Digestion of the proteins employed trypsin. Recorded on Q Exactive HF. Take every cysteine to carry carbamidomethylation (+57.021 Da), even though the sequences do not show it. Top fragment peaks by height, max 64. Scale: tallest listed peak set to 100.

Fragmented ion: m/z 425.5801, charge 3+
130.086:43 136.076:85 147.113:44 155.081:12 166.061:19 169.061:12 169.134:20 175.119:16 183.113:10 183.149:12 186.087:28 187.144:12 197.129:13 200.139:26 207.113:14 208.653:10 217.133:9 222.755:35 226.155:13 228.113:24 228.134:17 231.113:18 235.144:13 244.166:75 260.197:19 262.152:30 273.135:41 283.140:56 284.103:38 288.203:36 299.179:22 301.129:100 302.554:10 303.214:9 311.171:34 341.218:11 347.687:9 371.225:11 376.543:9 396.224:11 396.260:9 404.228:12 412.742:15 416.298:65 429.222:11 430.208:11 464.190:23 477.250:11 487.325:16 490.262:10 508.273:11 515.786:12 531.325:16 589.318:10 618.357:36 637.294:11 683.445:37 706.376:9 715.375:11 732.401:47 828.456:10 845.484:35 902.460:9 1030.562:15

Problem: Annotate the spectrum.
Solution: [(130.086, "y1-NH3+"), (136.076, "imm(Y)"), (147.113, "y1+"), (187.144, "y3++"), (244.166, "y4++"), (260.197, "y2+"), (273.135, "a2+"), (301.129, "b2+"), (311.171, "internal PVN"), (341.218, "internal NLL"), (371.225, "y9+++"), (429.222, "internal HYK"), (464.190, "b3+"), (487.325, "y4+"), (508.273, "b8++"), (683.445, "y6+"), (902.460, "b7+")]

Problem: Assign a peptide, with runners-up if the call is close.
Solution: YHYKPVNLLK
Match probability: 99%
Lower-ranked matches: none close
Further peaks fit a co-eluting peptide: FPGQLNSDLRK [z=3] - y2+ 303.214, y3+ 416.298, b4+ 430.208, y4+ 531.325, y5+ 618.357, y6+ 732.401, y7+ 845.484, y9+ 1030.562